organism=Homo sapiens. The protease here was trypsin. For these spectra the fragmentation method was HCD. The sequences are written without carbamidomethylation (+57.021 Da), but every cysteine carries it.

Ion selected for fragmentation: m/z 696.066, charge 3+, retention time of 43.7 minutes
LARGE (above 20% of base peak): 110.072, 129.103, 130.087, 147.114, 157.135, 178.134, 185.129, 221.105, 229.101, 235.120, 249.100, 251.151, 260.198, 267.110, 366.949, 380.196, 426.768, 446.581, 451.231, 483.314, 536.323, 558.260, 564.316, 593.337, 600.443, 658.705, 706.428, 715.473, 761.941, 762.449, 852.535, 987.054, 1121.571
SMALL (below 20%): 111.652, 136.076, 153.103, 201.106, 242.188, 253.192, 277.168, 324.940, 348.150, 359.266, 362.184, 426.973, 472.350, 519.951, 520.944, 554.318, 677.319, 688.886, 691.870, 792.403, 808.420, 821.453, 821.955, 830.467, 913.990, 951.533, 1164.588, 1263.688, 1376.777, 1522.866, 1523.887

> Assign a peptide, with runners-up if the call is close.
{"IALEHPMLTDIHDKLVLK": 0.99}

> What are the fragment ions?
110.072 -> imm. H | 129.103 -> y1-H2O | 130.087 -> y1-NH3 | 147.114 -> y1 | 157.135 -> a2 | 185.129 -> b2 | 201.106 -> internal-PM-CO | 229.101 -> internal-PM | 235.120 -> internal-HP | 242.188 -> y2-H2O | 249.100 -> internal-EH-H2O | 251.151 -> internal-IH | 260.198 -> y2 | 267.110 -> internal-EH | 359.266 -> y3 | 362.184 -> internal-LEH-H2O | 380.196 -> internal-LEH | 426.768 -> y7^2+ | 451.231 -> internal-ALEH | 472.350 -> y4 | 483.314 -> y8^2+ | 536.323 -> a5 | 558.260 -> internal-PMLTD | 564.316 -> b5 | 600.443 -> y5 | 715.473 -> y6 | 761.941 -> y13^2+ | 762.449 -> y13^2+ 13C | 792.403 -> b7 | 821.453 -> y14-H2O^2+ | 821.955 -> y14-NH3^2+ | 830.467 -> y14^2+ | 852.535 -> y7 | 913.990 -> b16^2+ | 951.533 -> y16^2+ | 987.054 -> y17^2+ | 1121.571 -> b10 | 1522.866 -> y13

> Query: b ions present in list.
b2, b5, b7, b10 and b16.

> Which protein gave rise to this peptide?
Muskelin (MKLN1, Q9UL63), residues 202 to 219.

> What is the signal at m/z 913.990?
What appears at m/z 913.990 is b16^2+, namely the first 16 residues (IALEHPMLTDIHDKLV), charge 2+.